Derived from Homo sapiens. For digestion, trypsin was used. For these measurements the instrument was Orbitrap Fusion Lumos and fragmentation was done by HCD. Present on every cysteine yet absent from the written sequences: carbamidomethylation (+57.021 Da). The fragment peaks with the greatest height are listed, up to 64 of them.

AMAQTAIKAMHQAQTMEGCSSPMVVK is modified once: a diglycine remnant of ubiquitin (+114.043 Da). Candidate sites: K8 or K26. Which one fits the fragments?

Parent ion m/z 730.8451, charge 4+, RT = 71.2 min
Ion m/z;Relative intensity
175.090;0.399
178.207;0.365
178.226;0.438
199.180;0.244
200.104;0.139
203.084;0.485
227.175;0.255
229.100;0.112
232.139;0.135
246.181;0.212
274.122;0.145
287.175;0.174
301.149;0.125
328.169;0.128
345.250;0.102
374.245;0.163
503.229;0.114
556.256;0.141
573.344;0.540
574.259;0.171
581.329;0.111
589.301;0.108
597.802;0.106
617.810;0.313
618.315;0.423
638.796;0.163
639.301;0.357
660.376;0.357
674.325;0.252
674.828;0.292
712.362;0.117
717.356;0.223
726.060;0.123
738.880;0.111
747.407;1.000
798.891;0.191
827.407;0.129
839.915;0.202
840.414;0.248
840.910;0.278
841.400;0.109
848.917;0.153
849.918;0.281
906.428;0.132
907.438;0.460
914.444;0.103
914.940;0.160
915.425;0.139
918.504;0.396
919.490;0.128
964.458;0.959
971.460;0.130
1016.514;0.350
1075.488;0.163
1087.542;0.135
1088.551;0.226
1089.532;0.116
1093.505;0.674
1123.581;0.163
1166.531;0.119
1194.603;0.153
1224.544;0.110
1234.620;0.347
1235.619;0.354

The modified residue is K8: AMAQTAIK[+114.0429]AMHQAQTMEGCSSPMVVK. Looking at y7 at 747.407, y9 at 964.458 and y10 at 1093.505, the match is with K8, not with K26.

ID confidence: 99%
Fragment assignments:
mz,ion
246.181,y2
345.250,y3
573.344,y5
287.175,y5 2+
660.376,y6
747.407,y7
907.438,y8
964.458,y9
1093.505,y10
1224.544,y11
203.084,b2
274.122,b3
503.229,b5
848.917,b15 2+
914.444,b16 2+
1075.488,y10-H2O
556.256,b6-H2O
839.915,b15-H2O 2+
175.090,a2
200.104,internal AQ
229.100,internal PM
301.149,internal AQT
328.169,internal PMV
840.414,b15-H2O 2+ iso1
840.910,b15-H2O 2+ iso2
914.940,b16 2+ iso1